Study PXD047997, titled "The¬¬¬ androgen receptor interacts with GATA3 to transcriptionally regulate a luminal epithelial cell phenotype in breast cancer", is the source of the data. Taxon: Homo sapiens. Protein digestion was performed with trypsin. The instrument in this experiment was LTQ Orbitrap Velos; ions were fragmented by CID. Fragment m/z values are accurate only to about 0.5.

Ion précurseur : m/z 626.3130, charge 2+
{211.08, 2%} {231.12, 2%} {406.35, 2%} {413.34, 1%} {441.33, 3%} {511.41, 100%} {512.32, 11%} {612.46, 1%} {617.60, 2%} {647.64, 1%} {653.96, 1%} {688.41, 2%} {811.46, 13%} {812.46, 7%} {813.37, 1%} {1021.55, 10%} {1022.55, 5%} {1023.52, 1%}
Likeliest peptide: MVPLPFGEHPQ
Assignment confidence: toss-up, 60%
Neutral mass: 1250.611 Da
Interpreted peaks: 511.41 is y9(2+), 811.46 is y7, 1021.55 is y9, 812.46 is y7 isotope, 1022.55 is y9 isotope, 441.33 is b4, 231.12 is b2